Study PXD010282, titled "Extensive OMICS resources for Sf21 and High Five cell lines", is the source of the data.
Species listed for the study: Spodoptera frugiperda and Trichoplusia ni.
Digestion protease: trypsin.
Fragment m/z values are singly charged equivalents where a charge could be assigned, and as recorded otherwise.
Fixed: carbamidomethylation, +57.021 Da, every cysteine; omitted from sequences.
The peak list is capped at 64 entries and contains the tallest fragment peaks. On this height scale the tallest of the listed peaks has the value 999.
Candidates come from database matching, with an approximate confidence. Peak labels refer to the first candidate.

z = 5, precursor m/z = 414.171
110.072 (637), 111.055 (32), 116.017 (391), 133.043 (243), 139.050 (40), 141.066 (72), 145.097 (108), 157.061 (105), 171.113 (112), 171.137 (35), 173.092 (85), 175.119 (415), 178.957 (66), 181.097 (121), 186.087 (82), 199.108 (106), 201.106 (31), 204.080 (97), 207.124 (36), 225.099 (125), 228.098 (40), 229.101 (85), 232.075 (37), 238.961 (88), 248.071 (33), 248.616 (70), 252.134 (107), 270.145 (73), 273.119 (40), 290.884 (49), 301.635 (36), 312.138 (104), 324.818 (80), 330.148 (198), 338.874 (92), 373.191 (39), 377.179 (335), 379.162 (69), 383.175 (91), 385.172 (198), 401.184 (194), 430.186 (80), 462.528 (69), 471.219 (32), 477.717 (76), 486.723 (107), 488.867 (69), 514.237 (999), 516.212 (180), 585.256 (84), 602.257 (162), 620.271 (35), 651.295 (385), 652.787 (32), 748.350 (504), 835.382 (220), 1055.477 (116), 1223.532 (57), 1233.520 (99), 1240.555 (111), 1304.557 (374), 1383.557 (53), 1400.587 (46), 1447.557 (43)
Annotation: 110.072: imm H; 133.043: imm C(cam); 145.097: internal TA-CO; 171.113: internal PT-CO; 173.092: internal TA; 175.119: y1; 181.097: internal PT-H2O; 186.087: internal AN; 199.108: internal PT; 201.106: a2; 204.080: internal CA-CO; 225.099: internal HS; 229.101: b2; 232.075: internal CA; 248.071: internal SC; 248.616: y4-H2O++; 252.134: internal PTA-H2O; 270.145: internal PTA; 273.119: y2-NH3; 312.138: b3-H2O; 324.818: y8+++; 330.148: b3; 373.191: a4; 377.179: y3; 383.175: b4-H2O; 385.172: internal PTAD; 401.184: b4; 477.717: y8-H2O++; 486.723: y8++; 488.867: y12+++; 514.237: y4; 516.212: b5; 651.295: y5; 652.787: y11++; 748.350: y6; 835.382: y7; 1055.477: y9-CH4SO; 1233.520: y10; 1240.555: y11-CH4SO; 1304.557: y11; 1400.587: y12-CH4SO; 1447.557: y12-NH3
Best candidate: MPTADSCANM(ox)HSPHHSDR
Match confidence: very high
Chemical formula: C80H123N29O30S3
Share of listed intensity explained: 81%
Cleavages seen: 14 of 17
Precursor neutral mass: 2065.819 Da
Residues whose order the peaks leave open: M1-P2, N9-M10, S16-D17